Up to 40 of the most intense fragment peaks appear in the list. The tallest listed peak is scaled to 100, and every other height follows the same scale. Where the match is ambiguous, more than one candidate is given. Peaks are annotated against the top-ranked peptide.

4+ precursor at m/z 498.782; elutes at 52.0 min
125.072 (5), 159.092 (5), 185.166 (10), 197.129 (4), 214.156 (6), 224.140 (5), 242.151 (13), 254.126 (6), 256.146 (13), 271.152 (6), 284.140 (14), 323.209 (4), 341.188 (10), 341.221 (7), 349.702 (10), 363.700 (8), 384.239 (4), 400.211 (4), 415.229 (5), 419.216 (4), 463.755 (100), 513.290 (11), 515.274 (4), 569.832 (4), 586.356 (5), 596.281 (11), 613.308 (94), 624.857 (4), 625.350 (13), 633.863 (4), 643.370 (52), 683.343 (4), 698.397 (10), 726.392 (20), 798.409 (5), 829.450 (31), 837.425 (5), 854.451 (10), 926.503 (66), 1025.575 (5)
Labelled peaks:
643.370  y_5
829.450  y_6 +W
415.229  y_6++
926.503  y_7 +P
463.755  y_7++
1025.575  y_8 +V
513.290  y_8++
569.832  y_9++ +L
633.863  y_10++ +Q
271.152  b_2 +NR
384.239  b_3 +L
613.308  b_5 +DN
726.392  b_6 +L
363.700  b_6++
854.451  b_7 +Q
625.350  y_10-NH3++
254.126  b_2-NH3
596.281  b_5-NH3
837.425  b_7-NH3
419.216  b_7-NH3++
698.397  a_6
197.129  VP internal
214.156  LQ-CO internal
242.151  LQ internal
256.146  PW-CO internal
284.140  PW internal
341.221  QLV internal
400.211  GWR internal
683.343  PWGWR internal
159.092  imm W
Possible sequences:
1) NRLDNLQLVPWGWRPK | 99%
Mods: none
Molecular formula: C92H142N28O22
Monoisotopic mass: 1991.0853 Da

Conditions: The origin of the sample is Homo sapiens. Fragmentation method: HCD.